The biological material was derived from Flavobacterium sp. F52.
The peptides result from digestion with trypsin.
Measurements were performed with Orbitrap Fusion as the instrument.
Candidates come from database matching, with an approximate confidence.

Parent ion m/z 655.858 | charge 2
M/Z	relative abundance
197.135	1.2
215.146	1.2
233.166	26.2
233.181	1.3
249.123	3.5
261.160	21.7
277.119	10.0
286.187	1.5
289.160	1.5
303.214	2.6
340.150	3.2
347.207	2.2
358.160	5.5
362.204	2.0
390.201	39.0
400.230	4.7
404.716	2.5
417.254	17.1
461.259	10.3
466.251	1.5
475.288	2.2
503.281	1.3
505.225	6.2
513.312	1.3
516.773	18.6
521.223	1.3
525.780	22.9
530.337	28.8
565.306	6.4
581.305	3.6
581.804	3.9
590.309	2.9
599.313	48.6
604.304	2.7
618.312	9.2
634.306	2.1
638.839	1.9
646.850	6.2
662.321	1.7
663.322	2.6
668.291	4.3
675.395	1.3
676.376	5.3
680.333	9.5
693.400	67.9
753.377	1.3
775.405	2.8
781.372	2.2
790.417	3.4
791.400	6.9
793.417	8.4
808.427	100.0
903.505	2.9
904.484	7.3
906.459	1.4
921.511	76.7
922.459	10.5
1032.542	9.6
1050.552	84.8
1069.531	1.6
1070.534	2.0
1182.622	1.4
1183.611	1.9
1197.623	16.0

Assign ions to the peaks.
y2 +RK (303.21); y3 +N (417.25); y4 +L (530.34); y5 +Y (693.40); y5++ (347.21); y6 +D (808.43); y6++ (404.72); y7 +L (921.51); y7++ (461.26); y8 +E (1050.55); y8++ (525.78); y9 +F (1197.62); y9++ (599.31); b2 +LF (261.16); b3 +E (390.20); b4 +L (503.28); b5 +D (618.31); b6 +Y (781.37); y2-NH3 (286.19); y3-NH3 (400.23); y4-NH3 (513.31); y5-NH3 (676.38); y6-H2O (790.42); y6-NH3 (791.40); y7-H2O (903.51); y7-NH3 (904.48); y8-H2O (1032.54); y8-H2O++ (516.77); y9-H2O++ (590.31); a2 (233.17); a3 (362.20); a4 (475.29); a6 (753.38); parent-H2O++ (646.85); int. FE-CO (249.12); int. FE (277.12); int. ELD-H2O (340.15); int. ELD (358.16); int. FELD (505.23); int. ELDY (521.22)

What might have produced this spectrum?
LFELDYLNRK (confident)

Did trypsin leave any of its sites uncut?
The count is 1, after R9.